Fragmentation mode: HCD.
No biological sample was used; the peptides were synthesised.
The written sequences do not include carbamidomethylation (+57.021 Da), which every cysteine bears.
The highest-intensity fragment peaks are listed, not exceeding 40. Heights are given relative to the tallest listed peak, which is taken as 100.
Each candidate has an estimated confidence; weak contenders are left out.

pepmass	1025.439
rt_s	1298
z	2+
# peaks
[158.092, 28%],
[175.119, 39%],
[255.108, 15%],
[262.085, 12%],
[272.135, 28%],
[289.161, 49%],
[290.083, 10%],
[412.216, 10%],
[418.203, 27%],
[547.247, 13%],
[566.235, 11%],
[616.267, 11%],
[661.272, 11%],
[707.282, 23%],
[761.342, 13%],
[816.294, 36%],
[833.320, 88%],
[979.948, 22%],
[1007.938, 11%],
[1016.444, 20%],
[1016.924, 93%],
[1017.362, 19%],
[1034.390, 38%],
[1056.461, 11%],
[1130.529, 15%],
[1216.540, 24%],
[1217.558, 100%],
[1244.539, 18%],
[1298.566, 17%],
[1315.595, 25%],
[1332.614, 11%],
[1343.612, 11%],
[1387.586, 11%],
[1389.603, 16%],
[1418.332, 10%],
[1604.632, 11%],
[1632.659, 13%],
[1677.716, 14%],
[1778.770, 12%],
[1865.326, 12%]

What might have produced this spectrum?
  RDTCQGDSGGPLVCEEGGR	very strong

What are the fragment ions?
y1 = 175.119, y3 = 289.161, y4 = 418.203, y5 = 547.247, y6 = 707.282, y11 = 1130.529, y12 = 1217.558, y14 = 1389.603, y16 = 1677.716, y17 = 1778.770, b2 = 272.135, b5 = 661.272, b7 = 833.320, b10 = 1034.390, b11++ = 566.235, b12 = 1244.539, b13 = 1343.612, b15 = 1632.659, y1-NH3 = 158.092, y10-NH3 = 1056.461, b2-NH3 = 255.108, b7-NH3 = 816.294, b10-NH3 = 1017.362, a12 = 1216.540, precursor-H2O++ = 1016.444, precursor-NH3++ = 1016.924, internal TC = 262.085, internal CE = 290.083

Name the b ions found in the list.
b2, b5, b7, b10, b11, b12, b13 and b15.

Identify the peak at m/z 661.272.
The signal at m/z 661.272 corresponds to b5, namely the first 5 residues (RDTCQ), charge 1+.